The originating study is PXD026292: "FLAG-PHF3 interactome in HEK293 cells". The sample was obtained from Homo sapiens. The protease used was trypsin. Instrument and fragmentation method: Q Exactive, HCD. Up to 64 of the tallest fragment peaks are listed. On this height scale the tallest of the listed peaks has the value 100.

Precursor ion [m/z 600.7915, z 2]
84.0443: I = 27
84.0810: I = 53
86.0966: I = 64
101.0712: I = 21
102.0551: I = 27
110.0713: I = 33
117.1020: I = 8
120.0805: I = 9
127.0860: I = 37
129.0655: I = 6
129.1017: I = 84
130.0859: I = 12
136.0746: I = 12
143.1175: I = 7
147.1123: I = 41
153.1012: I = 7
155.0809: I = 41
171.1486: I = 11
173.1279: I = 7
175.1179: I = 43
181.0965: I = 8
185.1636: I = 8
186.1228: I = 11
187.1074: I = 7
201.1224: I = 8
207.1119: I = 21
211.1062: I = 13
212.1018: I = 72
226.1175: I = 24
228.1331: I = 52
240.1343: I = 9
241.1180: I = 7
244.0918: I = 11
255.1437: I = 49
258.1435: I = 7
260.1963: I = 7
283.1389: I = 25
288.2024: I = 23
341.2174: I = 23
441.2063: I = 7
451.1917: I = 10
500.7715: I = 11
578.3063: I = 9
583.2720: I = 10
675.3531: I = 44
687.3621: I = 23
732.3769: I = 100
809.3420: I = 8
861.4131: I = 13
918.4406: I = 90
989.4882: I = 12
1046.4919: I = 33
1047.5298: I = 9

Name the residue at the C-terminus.
R, that is, arginine.

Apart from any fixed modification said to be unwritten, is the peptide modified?
No modification to report.

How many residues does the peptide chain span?
It contains 14 residues.

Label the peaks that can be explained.
175.1179: y1 +R
578.3063: y6
675.3531: y7 +P
732.3769: y8 +G
861.4131: y9 +E
918.4406: y10 +G
989.4882: y11 +A
1046.4919: y12 +G
155.0809: b2 +GP
212.1018: b3 +G
283.1389: b4 +A
451.1917: b6-H2O
127.0860: a2
255.1437: a4
101.0712: GA-CO internal
129.0655: GA internal
226.1175: PGA internal
244.0918: GEG internal
84.0443: E-H2O immonium
102.0551: E immonium
120.0805: F immonium

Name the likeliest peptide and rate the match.
1. GPGAGEGPGGAFAR [99%]

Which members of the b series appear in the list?
b2, b3 and b4.

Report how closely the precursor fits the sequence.
The calculated m/z equals 600.7914; accordingly, the error equals +0.1 ppm.

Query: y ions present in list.
y1, y6, y7, y8, y9, y10, y11 and y12.

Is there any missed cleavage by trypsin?
Missed cleavages: none.